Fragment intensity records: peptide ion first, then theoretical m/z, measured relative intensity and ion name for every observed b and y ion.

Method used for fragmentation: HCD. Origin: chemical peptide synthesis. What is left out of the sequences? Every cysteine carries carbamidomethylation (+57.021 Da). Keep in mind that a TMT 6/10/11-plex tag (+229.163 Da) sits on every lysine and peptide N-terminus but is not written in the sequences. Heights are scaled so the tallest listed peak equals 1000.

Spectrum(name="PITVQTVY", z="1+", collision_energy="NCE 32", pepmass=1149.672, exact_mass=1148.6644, moz=np.array([440.307,541.355,640.423,768.482,869.529,968.598]), I=np.array([560,1000,800,880,840,440]), assignment=["b2","b3","b4","b5","b6","b7"])

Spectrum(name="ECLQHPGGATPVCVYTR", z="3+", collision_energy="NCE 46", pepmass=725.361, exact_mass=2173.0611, moz=np.array([175.119,220.119,276.167,359.213,439.230,449.226,519.243,526.263,538.298,554.774,590.293,632.328,698.329,760.386,797.397,894.450,897.445,995.498,1066.535,1123.556,1180.578,1277.631]), I=np.array([260,30,50,360,60,40,1000,10,50,30,20,450,100,440,50,230,50,30,20,40,80,70]), assignment=["y1","y3^2","y2","b1","y3","b5^2","b2","b7^2","y4","b8^2","b9^2","b3","y5","b4","y6","y7","b5","y8","y9","y10","y11","y12"])

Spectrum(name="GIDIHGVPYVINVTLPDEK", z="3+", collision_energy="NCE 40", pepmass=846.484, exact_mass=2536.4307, moz=np.array([359.203,376.276,383.226,400.276,411.737,461.271,505.318,509.798,515.303,591.329,620.345,628.387,640.864,697.406,717.398,754.427,765.446,822.467,830.482,921.536,931.530,1030.598,1144.641,1280.720]), I=np.array([50,340,420,40,1000,520,440,110,610,270,120,350,180,50,920,60,140,430,140,510,250,40,60,50]), assignment=["y4^2","y1","b5^2","b2","b6^2","b7^2","y2","b8^2","b3","b9^2","y3","b4","b10^2","b11^2","y4","b12^2","b5","b6","y5","b7","y6","y7","y8","b10"])

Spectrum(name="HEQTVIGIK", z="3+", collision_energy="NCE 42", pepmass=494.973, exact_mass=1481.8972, moz=np.array([184.118,248.639,312.669,363.193,367.229,376.276,412.727,489.360,496.272,546.381,624.330,659.465,725.378,758.534,824.446]), I=np.array([47,118,659,247,541,800,12,224,518,1000,294,424,247,35,71]), assignment=["b1^2","b2^2","b3^2","b4^2","b1","y1","b5^2","y2","b2","y3","b3","y4","b4","y5","b5"])

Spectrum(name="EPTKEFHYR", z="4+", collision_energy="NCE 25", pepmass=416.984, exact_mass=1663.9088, moz=np.array([175.119,238.124,311.658,338.182,359.213,436.242,457.789,475.241,522.310,554.809,595.845,622.310,653.859,751.352]), I=np.array([211,211,368,263,211,105,474,368,1000,105,316,158,53,53]), assignment=["y1","y3^2","y4^2","y2","b1","y8^3","b4^2","y3","b5^2","y6^2","b6^2","y4","y8^2","y5"])